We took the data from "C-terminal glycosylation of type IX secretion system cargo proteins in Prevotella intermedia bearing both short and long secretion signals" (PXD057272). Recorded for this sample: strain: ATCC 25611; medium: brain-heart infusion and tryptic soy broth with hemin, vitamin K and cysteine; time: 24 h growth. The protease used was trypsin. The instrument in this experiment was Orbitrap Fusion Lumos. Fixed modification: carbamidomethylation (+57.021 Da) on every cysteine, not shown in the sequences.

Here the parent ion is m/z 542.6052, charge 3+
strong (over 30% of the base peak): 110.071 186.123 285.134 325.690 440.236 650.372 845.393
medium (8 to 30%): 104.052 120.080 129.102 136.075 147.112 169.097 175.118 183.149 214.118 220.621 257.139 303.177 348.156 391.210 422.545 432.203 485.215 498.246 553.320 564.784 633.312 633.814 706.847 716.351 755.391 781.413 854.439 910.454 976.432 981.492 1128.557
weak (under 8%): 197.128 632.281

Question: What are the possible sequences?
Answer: NVFHFAEMPLHQR [99%]

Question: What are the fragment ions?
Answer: immonium M 104.05 | immonium H 110.07 | immonium F 120.08 | y1 175.12 | a2 186.12 | b2 214.12 | y3++ 220.62 | internal FH-CO 257.14 | internal FH 285.13 | y2 303.18 | y5++ 325.69 | internal FAE 348.16 | y6++ 391.21 | y10+++ 422.55 | internal FHF 432.20 | y3 440.24 | internal HFAE 485.22 | b4 498.25 | y4 553.32 | y9++ 564.78 | y10++ 633.31 | y10++ 13C 633.81 | y5 650.37 | y11++ 706.85 | b6 716.35 | y6 781.41 | b7 845.39 | y7 910.45 | b8 976.43 | y8 981.49 | y9 1128.56